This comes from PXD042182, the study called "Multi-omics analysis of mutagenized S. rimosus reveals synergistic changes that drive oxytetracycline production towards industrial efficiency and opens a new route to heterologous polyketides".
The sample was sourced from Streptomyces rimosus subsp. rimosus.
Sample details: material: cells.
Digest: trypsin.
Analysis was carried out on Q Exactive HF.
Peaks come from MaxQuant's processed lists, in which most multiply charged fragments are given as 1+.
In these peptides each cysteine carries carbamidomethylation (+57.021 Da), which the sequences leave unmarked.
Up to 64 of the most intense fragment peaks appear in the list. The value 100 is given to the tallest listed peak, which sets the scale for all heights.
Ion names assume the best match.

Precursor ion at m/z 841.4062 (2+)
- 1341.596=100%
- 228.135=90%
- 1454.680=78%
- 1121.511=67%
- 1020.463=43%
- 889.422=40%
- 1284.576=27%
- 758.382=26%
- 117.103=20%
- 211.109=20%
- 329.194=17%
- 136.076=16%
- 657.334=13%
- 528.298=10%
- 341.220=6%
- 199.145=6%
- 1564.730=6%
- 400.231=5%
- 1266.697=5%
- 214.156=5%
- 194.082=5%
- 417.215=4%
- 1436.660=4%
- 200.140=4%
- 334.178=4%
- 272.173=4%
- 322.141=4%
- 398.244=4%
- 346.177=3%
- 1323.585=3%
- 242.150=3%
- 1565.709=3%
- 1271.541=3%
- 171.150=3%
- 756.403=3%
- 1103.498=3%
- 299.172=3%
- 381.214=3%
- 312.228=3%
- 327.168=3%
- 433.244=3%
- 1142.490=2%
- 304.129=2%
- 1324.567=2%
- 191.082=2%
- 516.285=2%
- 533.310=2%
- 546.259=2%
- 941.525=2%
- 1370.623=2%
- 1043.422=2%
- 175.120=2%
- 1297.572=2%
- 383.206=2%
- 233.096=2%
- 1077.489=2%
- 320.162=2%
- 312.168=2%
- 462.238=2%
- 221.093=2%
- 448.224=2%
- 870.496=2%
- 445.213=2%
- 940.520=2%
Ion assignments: 175.12 is y1+; 272.17 is y2+; 329.19 is y3+; 400.23 is y4+; 657.33 is y6+; 758.38 is y7+; 889.42 is y8+; 445.21 is y8++; 1020.46 is y9+; 1121.51 is y10+; 1284.58 is y11+; 1341.60 is y12+; 1454.68 is y13+; 228.14 is b2+; 341.22 is b3+; 398.24 is b4+; 312.17 is y3-NH3+; 383.21 is y4-NH3+; 1103.50 is y10-H2O+; 1323.59 is y12-H2O+; 1324.57 is y12-NH3+; 1436.66 is y13-H2O+; 1564.73 is y14-H2O+; 1565.71 is y14-NH3+; 211.11 is b2-NH3+; 381.21 is b4-NH3+; 200.14 is a2+; 214.16 is int. QI-CO; 221.09 is int. GY; 233.10 is int. TM; 242.15 is int. QI; 299.17 is int. QIG; 304.13 is int. GYT-H2O; 322.14 is int. GYT; 334.18 is int. IGY; 462.24 is int. QIGY; 136.08 is Y immonium
Best match: VQIGYTMMTEQAGPR [0.99]
Modifications: none
Protein match: F420-dependent glucose-6-phosphate dehydrogenase (fgd2, A0ABY3YS27)
Residues: 2-16
Precursor neutral mass: 1680.798 Da